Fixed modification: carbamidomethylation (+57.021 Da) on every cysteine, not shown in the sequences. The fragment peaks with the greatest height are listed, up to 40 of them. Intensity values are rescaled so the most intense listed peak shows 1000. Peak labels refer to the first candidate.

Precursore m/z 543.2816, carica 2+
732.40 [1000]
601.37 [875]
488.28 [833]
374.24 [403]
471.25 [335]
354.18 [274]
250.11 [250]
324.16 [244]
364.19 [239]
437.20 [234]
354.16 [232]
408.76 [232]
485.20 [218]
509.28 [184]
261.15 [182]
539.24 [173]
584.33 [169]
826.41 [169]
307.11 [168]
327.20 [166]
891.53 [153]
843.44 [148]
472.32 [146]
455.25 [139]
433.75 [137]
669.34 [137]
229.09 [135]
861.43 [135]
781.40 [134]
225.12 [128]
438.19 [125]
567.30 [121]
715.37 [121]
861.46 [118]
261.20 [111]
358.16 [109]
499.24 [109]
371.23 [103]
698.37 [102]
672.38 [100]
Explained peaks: 374.24 is y3+ +NLK | 488.28 is y4+ +N | 601.37 is y5+ +L | 732.40 is y6+ +M | 861.46 is y7+ +E | 225.12 is b2+ +(pyro)-EI | 354.16 is b3+ +E | 485.20 is b4+ +M | 471.25 is y4-NH3+ | 584.33 is y5-NH3+ | 715.37 is y6-NH3+ | 843.44 is y7-H2O+
Top hit: (pyro)-EIEMLNNLK
P(correct): 0.75
Observed mass: 1084.549 Da

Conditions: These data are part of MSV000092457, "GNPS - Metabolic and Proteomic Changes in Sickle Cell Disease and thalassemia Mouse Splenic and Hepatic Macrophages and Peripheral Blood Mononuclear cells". Organism(s): Mus musculus. Sample conditions: material: spleen macrophages; health: beta-thalassemia; genotype: Hbbth3/+ (heterozygous beta1/beta2 globin deletion). Enzymatic digestion was performed using trypsin. Instrument: timsTOF Pro 2.